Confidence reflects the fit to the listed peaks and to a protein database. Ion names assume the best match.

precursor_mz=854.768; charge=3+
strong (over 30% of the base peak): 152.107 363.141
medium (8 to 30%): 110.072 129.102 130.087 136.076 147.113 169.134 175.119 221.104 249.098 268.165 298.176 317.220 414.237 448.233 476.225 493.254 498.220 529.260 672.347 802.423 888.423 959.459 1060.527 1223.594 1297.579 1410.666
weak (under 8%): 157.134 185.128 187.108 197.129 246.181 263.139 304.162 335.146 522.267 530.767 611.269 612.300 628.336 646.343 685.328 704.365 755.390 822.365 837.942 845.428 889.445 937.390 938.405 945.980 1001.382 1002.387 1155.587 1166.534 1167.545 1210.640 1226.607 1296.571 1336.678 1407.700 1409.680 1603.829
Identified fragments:
y1 +K: 147.113
y2 +V: 246.181
y3 +A: 317.220
y6 +DVD: 646.343
y10: 1060.527
y10^2+: 530.767
y11 +Y: 1223.594
y11^2+: 612.300
y12 +L: 1336.678
y13 +A: 1407.700
y13^2+: 704.365
y15 +PV: 1603.829
y15^2+: 802.423
y16^2+ +A: 837.942
y18^2+ +TD: 945.980
b2 +(-17.03)-QH: 249.098
b3 +N: 363.141
b4 +L: 476.225
b5 +K(+68.03): 672.347
b7 +TD: 888.423
b8 +A: 959.459
b10 +PV: 1155.587
b11 +A: 1226.607
y1-18: 129.102
y1-17: 130.087
y4-18: 414.237
y6-18: 628.336
y9-18^2+: 493.254
b6-18: 755.390
a2: 221.104
a3: 335.146
a4: 448.233
int(AL-28): 157.134
int(PV-28): 169.134
int(AL): 185.128
int(PV): 197.129
int(APV): 268.165
int(K(+68.03)T): 298.176
imm(H): 110.072
imm(Y): 136.076
Top hit: (-17.03)-QHNLK(+68.03)TDAPVALYGNDKDVDAVK
Chance of being right: 0.99
Alternative assignments: none close
PTMs: cyclisation to pyroglutamate on the N-terminus and crotonylation on K5 | Chemical formula: C113H176N30O38 | Theoretical neutral mass: 2561.2762 Da | Intensity explained: 65% | Bonds covered: 14 of 22 | Protein's organism: Escherichia coli | Neutral mass: 2561.282 Da | Order not shown by the fragments: Q1-H2, T6-D7, P9-V10, G14-K17, D18-D20

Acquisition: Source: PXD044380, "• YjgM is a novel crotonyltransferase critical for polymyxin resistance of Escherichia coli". The sample is from Escherichia coli. Enzyme: trypsin. Note that the data were acquired on Q Exactive with HCD fragmentation.